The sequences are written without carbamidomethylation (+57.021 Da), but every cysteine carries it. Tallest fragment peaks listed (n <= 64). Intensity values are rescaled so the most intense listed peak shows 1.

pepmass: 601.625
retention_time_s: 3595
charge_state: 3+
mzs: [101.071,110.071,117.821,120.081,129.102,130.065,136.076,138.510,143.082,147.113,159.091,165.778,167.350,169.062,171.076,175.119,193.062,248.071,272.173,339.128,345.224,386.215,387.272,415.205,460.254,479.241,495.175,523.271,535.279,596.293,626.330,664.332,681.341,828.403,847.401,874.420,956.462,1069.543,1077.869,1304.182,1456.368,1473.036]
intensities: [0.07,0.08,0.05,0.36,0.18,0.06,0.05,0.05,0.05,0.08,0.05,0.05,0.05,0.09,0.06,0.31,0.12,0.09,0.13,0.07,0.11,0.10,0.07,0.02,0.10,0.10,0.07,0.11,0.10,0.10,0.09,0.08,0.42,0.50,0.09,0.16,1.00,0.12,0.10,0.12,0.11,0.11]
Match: QGSTSCILGAFGTHNPR, 99%
Elemental formula: C75H119N25O25S
Share of listed intensity explained: 62%
Backbone bonds with an ion: 8 of 16
Stretches of unproven order: Q1-I7, G9-A10, G12-T13
Assignments: 956.462: y9 | 828.403: y7 | 681.341: y6 | 120.081: imm(F) | 175.119: y1 | 272.173: y2 | 1069.543: y10 | 523.271: y4 | 386.215: y3 | 535.279: y10²⁺ | 248.071: int(SC) | 847.401: b8 | 169.062: b2-NH3 | 110.071: imm(H) | 101.071: a1

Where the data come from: The specimen is from Drosophila melanogaster. Proteomic analysis of sperm isolated from seminal vesicles of Drosophila melanogaster males to expand the sperm proteome. Sperm came from 7-day-old virgin and mated males, about 300 males pooled per replicate, with two biological replicates per condition planned. Digestion was done with trypsin. The mass spectrometer was Q Exactive.